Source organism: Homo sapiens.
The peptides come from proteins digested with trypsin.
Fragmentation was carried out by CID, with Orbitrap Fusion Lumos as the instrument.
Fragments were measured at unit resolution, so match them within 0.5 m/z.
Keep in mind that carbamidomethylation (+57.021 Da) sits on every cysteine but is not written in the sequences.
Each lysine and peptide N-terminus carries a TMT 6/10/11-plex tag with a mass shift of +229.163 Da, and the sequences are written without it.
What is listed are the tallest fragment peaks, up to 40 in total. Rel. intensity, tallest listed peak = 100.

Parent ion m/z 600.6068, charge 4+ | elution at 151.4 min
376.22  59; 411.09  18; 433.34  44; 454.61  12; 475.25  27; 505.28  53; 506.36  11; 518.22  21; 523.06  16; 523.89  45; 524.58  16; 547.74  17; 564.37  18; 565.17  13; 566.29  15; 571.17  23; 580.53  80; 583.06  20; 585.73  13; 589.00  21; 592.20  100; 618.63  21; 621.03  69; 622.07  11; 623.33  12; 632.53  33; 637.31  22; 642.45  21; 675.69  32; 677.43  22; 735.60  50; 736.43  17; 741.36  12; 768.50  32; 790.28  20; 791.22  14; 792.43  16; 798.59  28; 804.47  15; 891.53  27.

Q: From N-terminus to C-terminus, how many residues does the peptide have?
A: 17 residues in total.

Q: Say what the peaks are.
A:
376.22 → y1
505.28 → y2
580.53 → b8^2
621.03 → y9^2
677.43 → y10^2
735.60 → b11^2
741.36 → y11^2
798.59 → y12^2
804.47 → b5
891.53 → b14^2

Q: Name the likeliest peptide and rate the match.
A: LYQGINQLPNVIQALEK
Match confidence: 99%
Competing matches: -

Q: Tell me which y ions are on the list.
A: y1, y2, y9, y10, y11 and y12.

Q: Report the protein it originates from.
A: DNA mismatch repair protein Msh2 (MSH2, P43246), residues 407 to 423.

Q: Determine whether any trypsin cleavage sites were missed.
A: It has none.